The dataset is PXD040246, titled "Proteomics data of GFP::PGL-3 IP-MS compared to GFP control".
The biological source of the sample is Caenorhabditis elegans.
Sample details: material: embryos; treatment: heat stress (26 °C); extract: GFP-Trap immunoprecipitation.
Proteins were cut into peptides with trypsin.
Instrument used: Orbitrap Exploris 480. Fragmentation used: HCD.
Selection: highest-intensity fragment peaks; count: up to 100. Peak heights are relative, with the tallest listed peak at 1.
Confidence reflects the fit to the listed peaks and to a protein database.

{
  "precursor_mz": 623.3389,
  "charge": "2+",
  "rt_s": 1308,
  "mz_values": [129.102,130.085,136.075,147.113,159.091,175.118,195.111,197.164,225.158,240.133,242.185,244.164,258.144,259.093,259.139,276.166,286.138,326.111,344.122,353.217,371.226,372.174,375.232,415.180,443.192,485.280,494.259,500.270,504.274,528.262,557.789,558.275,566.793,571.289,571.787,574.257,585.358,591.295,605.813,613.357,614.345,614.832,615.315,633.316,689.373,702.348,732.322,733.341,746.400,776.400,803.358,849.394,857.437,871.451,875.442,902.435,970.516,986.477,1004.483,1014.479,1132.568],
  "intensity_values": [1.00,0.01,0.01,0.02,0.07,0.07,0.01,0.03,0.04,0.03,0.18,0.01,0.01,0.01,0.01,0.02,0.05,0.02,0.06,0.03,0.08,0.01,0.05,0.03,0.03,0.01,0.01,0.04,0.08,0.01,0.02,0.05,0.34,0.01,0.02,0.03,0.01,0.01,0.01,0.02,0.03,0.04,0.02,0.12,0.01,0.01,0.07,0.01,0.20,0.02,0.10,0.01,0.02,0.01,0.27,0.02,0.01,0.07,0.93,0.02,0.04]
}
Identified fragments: 175.118 is y1, 276.166 is y2, 375.232 is y3, 504.274 is y4, 633.316 is y5, 746.400 is y6, 875.442 is y7, 1004.483 is y8, 1132.568 is y9, 566.793 is y9++, 242.185 is b2, 371.226 is b3, 500.270 is b4, 613.357 is b5, 970.516 is b8, 259.139 is y2-NH3, 615.315 is y5-H2O, 857.437 is y7-H2O, 986.477 is y8-H2O, 557.789 is y9-H2O++, 558.275 is y9-NH3++, 225.158 is b2-NH3, 353.217 is b3-H2O, 585.358 is a5, 240.133 is internal KE-H2O, 258.144 is internal KE, 259.093 is internal EE, 372.174 is internal EEL
ID: LKEELEEVTR - 0.99
Molecular formula: C53H92N14O20
Error: +1.6 ppm
Bond coverage: 9 of 9
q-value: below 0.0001
Precursor neutral mass: 1244.663 Da